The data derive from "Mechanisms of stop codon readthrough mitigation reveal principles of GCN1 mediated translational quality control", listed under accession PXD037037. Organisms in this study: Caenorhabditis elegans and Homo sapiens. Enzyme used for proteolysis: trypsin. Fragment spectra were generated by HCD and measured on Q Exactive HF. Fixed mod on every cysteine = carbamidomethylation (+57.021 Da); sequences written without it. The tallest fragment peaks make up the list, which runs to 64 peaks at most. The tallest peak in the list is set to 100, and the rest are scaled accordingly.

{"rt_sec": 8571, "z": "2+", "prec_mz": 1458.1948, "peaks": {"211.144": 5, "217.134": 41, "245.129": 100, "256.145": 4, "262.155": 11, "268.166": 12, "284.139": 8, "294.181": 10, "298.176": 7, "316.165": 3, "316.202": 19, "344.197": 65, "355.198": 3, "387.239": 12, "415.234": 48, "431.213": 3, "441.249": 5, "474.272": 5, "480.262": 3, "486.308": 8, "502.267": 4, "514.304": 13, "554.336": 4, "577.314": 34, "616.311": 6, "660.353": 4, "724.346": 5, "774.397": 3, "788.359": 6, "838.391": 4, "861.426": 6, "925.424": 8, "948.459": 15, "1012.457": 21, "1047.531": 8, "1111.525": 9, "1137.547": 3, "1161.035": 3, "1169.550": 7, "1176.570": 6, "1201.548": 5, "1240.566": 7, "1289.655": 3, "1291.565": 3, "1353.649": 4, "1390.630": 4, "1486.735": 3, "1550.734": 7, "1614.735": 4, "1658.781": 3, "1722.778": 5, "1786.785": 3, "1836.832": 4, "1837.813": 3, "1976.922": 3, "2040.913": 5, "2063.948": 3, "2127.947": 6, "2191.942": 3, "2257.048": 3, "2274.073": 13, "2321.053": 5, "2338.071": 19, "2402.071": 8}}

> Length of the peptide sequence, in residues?
26 amino acid residues.

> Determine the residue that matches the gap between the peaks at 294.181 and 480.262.
The interval measures 186.081 and matches tryptophan (W), residue mass 186.079.

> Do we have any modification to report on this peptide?
Yes, the following: oxidation on M15 and oxidation on M22.

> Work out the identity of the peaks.
y2 +FK (294.181), y3 +W (480.262), y4 +P (577.314), y5 +M[Oxidation] (724.346), y6 +N (838.391), y7 +S (925.424), y8 +S (1012.457), y9 +V (1111.525), y10 +E (1240.566), y11 +L (1353.649), y13 +NM[Oxidation] (1614.735), y15 +GD (1786.785), y19 (2191.942), y21 +PI (2402.071), y21++ (1201.548), b3 +AVP (268.166), b4 +F (415.234), b5 +V (514.304), y5-CH4SO (660.353), y6-CH4SO (774.397), y7-CH4SO (861.426), y8-CH4SO (948.459), y9-CH4SO (1047.531), y10-CH4SO (1176.570), y11-CH4SO (1289.655), y13-CH4SO (1550.734), y15-CH4SO (1722.778), y16-CH4SO (1836.832), y18-CH4SO (2040.913), y19-CH4SO (2127.947), y21-CH4SO (2338.071), y21-CH4SO++ (1169.550), b16-NH3 (1658.781), b22-H2O (2321.053), a4 (387.239), a5 (486.308), internal PIS (298.176), internal VPF (344.197), internal PISG (355.198), internal PFVP (441.249), internal PISGF (502.267), internal PFVPI (554.336), internal PISGFN (616.311)

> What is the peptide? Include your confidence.
AVPFVPISGFNGDNM[Oxidation]LEVSSNM[Oxidation]PWFK
Chance of being right: 99%

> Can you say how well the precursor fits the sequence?
Theoretical m/z 1458.1908; mass error +2.8 ppm.

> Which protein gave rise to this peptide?
Elongation factor 1-alpha (eef-1A.1, P53013, Caenorhabditis elegans), residues 187 to 212.

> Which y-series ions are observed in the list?
y2, y3, y4, y5, y6, y7, y8, y9, y10, y11, y13, y15, y19 and y21.